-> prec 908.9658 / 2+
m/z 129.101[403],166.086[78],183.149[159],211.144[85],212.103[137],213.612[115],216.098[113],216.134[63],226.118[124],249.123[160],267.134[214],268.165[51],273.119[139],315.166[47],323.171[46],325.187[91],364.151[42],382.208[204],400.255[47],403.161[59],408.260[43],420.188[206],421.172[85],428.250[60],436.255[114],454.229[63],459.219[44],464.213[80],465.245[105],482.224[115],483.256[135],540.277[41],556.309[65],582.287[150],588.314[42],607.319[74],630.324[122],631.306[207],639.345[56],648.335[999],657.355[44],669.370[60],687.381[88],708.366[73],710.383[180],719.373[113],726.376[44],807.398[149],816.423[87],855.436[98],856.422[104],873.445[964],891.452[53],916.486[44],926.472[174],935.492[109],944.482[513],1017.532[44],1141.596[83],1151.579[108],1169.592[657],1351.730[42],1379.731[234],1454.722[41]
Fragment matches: 166.086 y1; 183.149 internal PI-CO; 211.144 internal PI; 212.103 internal PN; 216.098 internal NT; 216.134 internal SK; 226.118 internal GAP; 249.123 y2-H2O; 267.134 y2; 268.165 internal PIG; 273.119 internal GNT; 323.171 internal PGAP; 325.187 internal PNI; 364.151 y3-NH3; 382.208 internal PIGN; 420.188 y4-H2O; 421.172 y4-NH3; 436.255 internal PGAPI; 454.229 internal PNIE; 483.256 internal PIGNT; 582.287 internal PNIEGA; 630.324 y6-H2O; 631.306 y6-NH3; 648.335 y6; 669.370 b6-H2O; 687.381 b6; 719.373 y7; 816.423 b7; 855.436 b8-H2O; 856.422 b8-NH3; 873.445 b8; 916.486 a9; 926.472 b9-H2O; 944.482 b9; 1141.596 a12; 1151.579 b12-H2O; 1169.592 b12; 1351.730 a14; 1379.731 b14; 1454.722 y15
Leading candidate: FSKPNIEGAPGAPIGNTF, probability 99%
Mods: none; Molecular formula: C83H125N21O25; Error: +0.8 ppm; Explained intensity: 77%; Bonds covered: 10 of 17; Protein match: Protein transport protein Sec31A (SEC31A, O94979); Protein's organism: Homo sapiens; Observed mass: 1815.917 Da; Order taken from the database: F1-K3, P4-I6, P10-G11, P13-I14, G15-N16

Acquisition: The study's record names Homo sapiens and Human immunodeficiency virus 1. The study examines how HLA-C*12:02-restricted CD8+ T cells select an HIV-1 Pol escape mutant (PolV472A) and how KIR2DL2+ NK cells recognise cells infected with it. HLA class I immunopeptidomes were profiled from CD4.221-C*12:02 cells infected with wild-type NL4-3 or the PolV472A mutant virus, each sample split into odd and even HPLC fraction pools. Sample details: strain: CD4.221-C*12:02; material: B lymphoblastoid cells; treatment: HIV-1 NL4-3 PolV472A infection; genotype: virus Pol V472A mutant; time: 3 days post infection; extract: HLA class I peptides (W6/32 immunoprecipitation); fraction: odd fraction pool. Was there a digestion step? No, the peptides were measured without protease treatment. Instrument: Q Exactive HF.